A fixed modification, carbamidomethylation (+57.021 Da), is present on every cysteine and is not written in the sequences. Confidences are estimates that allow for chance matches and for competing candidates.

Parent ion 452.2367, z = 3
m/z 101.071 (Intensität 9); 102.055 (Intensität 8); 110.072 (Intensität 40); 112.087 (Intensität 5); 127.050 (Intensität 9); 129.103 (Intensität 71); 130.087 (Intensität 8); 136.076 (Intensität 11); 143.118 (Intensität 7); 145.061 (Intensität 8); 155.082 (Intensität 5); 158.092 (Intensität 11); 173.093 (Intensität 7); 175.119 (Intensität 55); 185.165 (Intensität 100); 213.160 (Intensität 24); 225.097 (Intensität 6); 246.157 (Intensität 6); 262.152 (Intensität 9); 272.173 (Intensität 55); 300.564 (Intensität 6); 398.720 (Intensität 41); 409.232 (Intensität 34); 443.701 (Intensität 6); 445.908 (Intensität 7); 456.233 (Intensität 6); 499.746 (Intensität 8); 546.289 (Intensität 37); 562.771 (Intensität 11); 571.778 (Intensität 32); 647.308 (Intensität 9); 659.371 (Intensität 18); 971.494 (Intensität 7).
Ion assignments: 185.17 is a2, 272.17 is y2, 175.12 is y1, 398.72 is y6^2, 110.07 is H immonium, 546.29 is y4, 409.23 is y3, 571.78 is y10^2, 213.16 is b2, 659.37 is y5, 158.09 is y1-NH3, 562.77 is y10-H2O^2, 127.05 is int SG-H2O, 145.06 is int SG, 499.75 is y8^2, 456.23 is y7^2, 112.09 is R-NH3 immonium
ID: VLSGSN(deam)HLHHPR
Posterior probability: 99%
Lower-ranked matches: none
PTMs: deamidation on N6
Theoretical neutral mass: 1353.6902 Da
Explained intensity: 73%
Protein: Decarboxylase, group II (MXAN_6783, Q1CXH3)
Taxon: Myxococcus xanthus
Neutral mass: 1353.688 Da
Residues the ladder does not order: V1-L2, S3-G4

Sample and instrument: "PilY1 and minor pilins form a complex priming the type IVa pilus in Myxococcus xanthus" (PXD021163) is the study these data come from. Organism of origin: Myxococcus xanthus DK 1622. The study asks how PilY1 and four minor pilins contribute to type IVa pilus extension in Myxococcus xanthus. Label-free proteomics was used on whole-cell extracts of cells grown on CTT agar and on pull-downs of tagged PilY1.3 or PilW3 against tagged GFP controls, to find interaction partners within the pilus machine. Sample conditions: strain: DK1622 derivative. Cleaved with trypsin. Spectrometer: Q Exactive.